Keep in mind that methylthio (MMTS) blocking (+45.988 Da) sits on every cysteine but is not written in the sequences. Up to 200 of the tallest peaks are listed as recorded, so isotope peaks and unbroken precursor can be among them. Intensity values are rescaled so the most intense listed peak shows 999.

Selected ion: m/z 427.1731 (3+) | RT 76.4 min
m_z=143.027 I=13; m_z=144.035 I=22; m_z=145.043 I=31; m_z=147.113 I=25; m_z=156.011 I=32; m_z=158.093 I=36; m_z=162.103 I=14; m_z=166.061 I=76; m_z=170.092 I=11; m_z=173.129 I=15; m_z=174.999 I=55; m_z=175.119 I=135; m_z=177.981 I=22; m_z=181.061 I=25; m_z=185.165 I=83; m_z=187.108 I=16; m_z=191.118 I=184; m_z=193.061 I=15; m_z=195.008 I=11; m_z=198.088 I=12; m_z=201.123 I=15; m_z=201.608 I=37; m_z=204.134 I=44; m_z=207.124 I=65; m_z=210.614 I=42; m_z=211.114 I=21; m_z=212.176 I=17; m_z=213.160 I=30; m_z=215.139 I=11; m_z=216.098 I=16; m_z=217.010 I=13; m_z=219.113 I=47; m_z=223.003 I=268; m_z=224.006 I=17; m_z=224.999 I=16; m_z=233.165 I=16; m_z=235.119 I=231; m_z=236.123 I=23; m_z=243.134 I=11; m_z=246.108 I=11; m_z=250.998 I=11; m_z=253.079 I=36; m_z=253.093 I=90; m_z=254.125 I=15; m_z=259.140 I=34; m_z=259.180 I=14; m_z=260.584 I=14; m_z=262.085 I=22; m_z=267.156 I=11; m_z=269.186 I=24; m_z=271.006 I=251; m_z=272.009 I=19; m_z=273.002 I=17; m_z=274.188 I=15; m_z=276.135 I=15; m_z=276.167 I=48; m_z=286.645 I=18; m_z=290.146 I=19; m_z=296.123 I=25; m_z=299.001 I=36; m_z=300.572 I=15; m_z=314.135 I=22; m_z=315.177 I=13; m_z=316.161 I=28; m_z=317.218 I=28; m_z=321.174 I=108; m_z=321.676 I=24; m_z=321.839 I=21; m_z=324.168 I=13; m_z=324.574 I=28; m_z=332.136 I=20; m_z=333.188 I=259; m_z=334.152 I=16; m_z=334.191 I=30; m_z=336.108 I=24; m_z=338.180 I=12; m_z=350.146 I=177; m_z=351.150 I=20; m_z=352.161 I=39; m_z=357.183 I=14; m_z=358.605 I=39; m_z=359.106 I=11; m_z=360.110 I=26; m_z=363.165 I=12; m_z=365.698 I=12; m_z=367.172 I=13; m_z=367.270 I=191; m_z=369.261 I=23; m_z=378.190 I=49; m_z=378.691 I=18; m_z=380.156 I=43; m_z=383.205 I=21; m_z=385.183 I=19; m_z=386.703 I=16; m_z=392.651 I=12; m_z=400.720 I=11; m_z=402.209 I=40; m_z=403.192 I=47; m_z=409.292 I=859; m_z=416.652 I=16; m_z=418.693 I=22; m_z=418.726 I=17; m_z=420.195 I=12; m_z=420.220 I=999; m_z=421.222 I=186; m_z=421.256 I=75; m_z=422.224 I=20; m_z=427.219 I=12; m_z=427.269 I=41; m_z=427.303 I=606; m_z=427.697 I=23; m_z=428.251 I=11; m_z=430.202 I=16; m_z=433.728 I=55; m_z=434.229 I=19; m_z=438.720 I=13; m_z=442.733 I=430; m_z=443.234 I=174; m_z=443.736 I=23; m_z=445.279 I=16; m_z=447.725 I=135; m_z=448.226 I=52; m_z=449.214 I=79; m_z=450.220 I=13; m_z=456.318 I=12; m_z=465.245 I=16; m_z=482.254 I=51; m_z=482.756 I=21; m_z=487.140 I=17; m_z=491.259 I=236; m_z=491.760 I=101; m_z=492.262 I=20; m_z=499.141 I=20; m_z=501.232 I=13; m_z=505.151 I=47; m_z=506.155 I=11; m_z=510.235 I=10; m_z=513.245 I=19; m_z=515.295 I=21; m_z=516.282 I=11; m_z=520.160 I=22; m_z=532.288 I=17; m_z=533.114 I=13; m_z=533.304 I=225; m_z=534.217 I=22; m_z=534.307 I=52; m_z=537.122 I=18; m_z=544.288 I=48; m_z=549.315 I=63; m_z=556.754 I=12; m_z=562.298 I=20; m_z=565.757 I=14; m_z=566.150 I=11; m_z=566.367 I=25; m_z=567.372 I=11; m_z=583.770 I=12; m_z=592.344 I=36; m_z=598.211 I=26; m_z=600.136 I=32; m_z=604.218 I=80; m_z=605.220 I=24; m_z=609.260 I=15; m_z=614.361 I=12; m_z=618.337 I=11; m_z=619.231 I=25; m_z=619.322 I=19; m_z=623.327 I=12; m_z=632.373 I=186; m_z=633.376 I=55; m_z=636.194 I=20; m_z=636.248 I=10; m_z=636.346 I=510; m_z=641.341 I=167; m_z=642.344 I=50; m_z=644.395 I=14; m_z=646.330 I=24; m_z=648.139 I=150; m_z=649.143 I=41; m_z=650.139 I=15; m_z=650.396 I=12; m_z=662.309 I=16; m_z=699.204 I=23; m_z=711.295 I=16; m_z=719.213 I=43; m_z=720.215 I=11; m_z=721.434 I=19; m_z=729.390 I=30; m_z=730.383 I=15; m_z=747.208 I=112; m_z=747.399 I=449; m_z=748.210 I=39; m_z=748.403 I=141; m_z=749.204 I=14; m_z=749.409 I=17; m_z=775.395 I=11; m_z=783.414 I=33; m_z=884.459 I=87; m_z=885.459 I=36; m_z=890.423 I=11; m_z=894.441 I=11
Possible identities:
#1 CCPHDVLSGTR [0.99]
Modified residues: only the fixed ones | Chemical formula: C49H82N16O16S4 | Calculated monoisotopic mass: 1278.4978 Da | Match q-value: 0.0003 | Protein: Putative RNA-binding protein Luc7-like 2 (Luc7l2, Q7TNC4) | Species: Mus musculus | Precursor neutral mass: 1278.497 Da | Cleavage: one end was not made by the enzyme | Order not fixed by the main ion series: none
Fragment ions: y1-NH3 at 158.093, internal LS-CO at 173.129, y1 at 175.119, internal VL-CO at 185.165, internal LS at 201.123, y4-H2O^2 at 201.608, internal PH-CO at 207.124, y4^2 at 210.614, y4^2 iso1 at 211.114, internal VL at 213.160, internal PH at 235.119, internal PH iso1 at 236.123, internal SGT at 246.108, internal HD at 253.093, y2-NH3 at 259.140, y5^2 at 267.156, a2 at 271.006, a2 iso1 at 272.009, y2 at 276.167, b2 at 299.001, y3-H2O at 315.177, y3-NH3 at 316.161, b5^2 at 324.574, y3 at 333.188, y3 iso1 at 334.191, internal PHD at 350.146, internal PHD iso1 at 351.150, internal HDV at 352.161, y4-H2O at 402.209, y4-NH3 at 403.192, y4 at 420.220, y4 iso1 at 421.222, y4 iso2 at 422.224, y8-H2O^2 at 433.728, y8-H2O^2 iso1 at 434.229, y8^2 at 442.733, y8^2 iso1 at 443.234, y8^2 iso2 at 443.736, internal PHDV at 449.214, internal PHDV iso1 at 450.220, internal HDVL at 465.245, y9-H2O^2 at 482.254, y9-H2O^2 iso1 at 482.756, y9^2 at 491.259, y9^2 iso1 at 491.760, y9^2 iso2 at 492.262, internal CPHD at 499.141, y5-H2O at 515.295, y5-NH3 at 516.282, b4 at 533.114, y5 at 533.304, y5 iso1 at 534.307, y10-H2O^2 at 556.754, internal PHDVL at 562.298, y10^2 at 565.757, y6-H2O at 614.361, y6 at 632.373, y6 iso1 at 633.376, b5 at 648.139, b5 iso1 at 649.143, a6 at 719.213, a6 iso1 at 720.215, y7-H2O at 729.390, b6 at 747.208, y7 at 747.399, b6 iso1 at 748.210, y7 iso1 at 748.403, y7 iso2 at 749.409, y8 at 884.459, y8 iso1 at 885.459

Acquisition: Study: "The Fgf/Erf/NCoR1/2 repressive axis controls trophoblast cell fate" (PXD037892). organism=Mus musculus. Sample conditions: strain: TSGFP trophoblast stem cell line; material: trophoblast stem cells; genotype: Tbl1x-3xFlag overexpression; treatment: PD0325901; dose: 3 µM; extract: anti-FLAG co-immunoprecipitation of nuclear extract, on-bead digest; method: Orbitrap Fusion Lumos. The peptides come from proteins digested with trypsin. Fragmentation mode: HCD.